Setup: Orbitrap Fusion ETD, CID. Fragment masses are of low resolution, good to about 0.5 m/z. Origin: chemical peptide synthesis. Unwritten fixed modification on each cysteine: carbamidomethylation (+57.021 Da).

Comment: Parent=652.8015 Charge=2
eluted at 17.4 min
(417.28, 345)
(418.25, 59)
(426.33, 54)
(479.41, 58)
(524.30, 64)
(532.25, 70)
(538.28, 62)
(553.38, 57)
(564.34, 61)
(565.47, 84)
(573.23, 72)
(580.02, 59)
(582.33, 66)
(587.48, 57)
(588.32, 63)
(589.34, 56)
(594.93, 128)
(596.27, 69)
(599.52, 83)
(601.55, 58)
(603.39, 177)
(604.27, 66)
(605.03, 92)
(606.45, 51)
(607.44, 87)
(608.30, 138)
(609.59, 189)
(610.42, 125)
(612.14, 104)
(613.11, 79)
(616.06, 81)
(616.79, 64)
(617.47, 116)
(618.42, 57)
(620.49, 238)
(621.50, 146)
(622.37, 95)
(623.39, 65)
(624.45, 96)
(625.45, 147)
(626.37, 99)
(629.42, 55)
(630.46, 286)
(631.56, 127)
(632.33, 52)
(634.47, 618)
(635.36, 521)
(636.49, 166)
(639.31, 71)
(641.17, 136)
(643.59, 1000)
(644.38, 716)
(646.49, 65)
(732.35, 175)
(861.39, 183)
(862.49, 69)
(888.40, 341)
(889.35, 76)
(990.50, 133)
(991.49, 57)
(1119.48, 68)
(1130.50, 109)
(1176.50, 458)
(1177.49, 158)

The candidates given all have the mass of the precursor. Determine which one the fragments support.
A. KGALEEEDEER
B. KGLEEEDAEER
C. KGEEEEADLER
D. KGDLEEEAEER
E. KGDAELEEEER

C - KGEEEEADLER. Matching the b and y ions to the spectrum gives 6 for A, 5 for B, 13 for C, 5 for D and 5 for E.

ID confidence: 99%
Ions assigned: 417.28 y3; 418.25 y3 M+1; 426.33 b4-H2O; 532.25 y4; 573.23 b5; 603.39 y5; 604.27 y5 M+1; 643.59 p-H2O 2+; 732.35 y6; 861.39 y7; 862.49 y7 M+1; 888.40 b8; 889.35 b8 M+1; 990.50 y8; 991.49 y8 M+1; 1119.48 y9; 1130.50 b10; 1176.50 y10; 1177.49 y10 M+1